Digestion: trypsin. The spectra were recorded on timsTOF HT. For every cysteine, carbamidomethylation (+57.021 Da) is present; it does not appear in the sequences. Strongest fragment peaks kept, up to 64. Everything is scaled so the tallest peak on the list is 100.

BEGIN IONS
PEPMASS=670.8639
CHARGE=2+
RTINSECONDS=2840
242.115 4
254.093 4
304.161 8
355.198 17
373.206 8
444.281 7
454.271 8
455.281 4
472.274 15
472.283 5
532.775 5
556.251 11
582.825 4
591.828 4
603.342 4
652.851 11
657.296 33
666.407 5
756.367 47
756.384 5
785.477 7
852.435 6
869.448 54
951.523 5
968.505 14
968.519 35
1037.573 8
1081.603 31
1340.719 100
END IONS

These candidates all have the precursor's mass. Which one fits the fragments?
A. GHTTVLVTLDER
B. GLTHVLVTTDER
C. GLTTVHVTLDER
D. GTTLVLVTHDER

Best fit: D

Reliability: almost certain, 99%
Interpreted peaks: 242.115 is b3-H2O; 304.161 is y2; 355.198 is b4-H2O; 373.206 is b4; 444.281 is a5; 454.271 is b5-H2O; 472.274 is b5; 556.251 is y4; 582.825 is y10-H2O²⁺; 591.828 is y10²⁺; 657.296 is y5; 756.367 is y6; 785.477 is b8; 852.435 is y7-NH3; 869.448 is y7; 968.519 is y8; 1037.573 is b10; 1081.603 is y9; 1340.719 is p